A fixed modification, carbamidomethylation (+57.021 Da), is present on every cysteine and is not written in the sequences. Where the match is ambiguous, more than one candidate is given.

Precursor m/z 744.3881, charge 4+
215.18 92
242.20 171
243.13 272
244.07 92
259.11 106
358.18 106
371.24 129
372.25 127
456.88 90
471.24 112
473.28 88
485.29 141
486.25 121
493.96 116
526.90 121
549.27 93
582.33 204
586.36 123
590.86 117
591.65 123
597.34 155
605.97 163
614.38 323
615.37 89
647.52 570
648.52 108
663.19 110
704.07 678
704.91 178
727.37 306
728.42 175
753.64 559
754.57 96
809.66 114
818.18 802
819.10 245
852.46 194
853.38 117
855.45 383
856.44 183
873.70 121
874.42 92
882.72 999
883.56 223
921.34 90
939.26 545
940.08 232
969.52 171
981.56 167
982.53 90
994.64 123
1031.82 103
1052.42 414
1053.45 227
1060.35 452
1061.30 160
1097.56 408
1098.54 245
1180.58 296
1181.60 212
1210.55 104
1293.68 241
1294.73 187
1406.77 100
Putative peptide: KLEDQLQGGQLEEVILQAEHELNLAR at M+1
Conf.: 75%
Could also be: KLEDQLQGGQLEEVILQ(+0.98)AEHELNLAR 5%; another sequence or form 20%
Precursor neutral mass: 2973.523 Da (M+1 peak)
Matched peaks for the leading candidate: 473.28 [y4]; 586.36 [y5]; 358.18 [y6++]; 852.46 [y7]; 981.56 [y8]; 1052.42 [y9]; 526.90 [y9++]; 1180.58 [y10]; 590.86 [y10++]; 1293.68 [y11]; 647.52 [y11++]; 1406.77 [y12]; 704.07 [y12++]; 753.64 [y13++]; 818.18 [y14++]; 882.72 [y15++]; 939.26 [y16++]; 1031.82 [y18++]; 1060.35 [y19++]; 242.20 [b2]; 371.24 [b3]; 614.38 [b5]; 727.37 [b6]; 855.45 [b7]; 456.88 [b8++]; 969.52 [b9]; 485.29 [b9++]; 1097.56 [b10]; 549.27 [b10++]; 1210.55 [b11]; 605.97 [b11++]; 615.37 [b5 13C]; 728.42 [b6 13C]; 853.38 [y7 13C]; 856.44 [b7 13C]; 982.53 [y8 13C]; 1053.45 [y9 13C]; 1098.54 [b10 13C]; 1181.60 [y10 13C]; 1294.73 [y11 13C]

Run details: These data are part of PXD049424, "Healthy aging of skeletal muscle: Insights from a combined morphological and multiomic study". The sample material stems from Homo sapiens. Experimental condition: material: skeletal muscle biopsy; clinical group: healthy (no neuromuscular disorder); extract: whole tissue protein lysate, tryptic digest. Proteolysis was carried out with trypsin. The instrument in this experiment was Orbitrap Fusion Lumos; ions were fragmented by HCD. The fragment scans are low resolution (about ±0.5 m/z).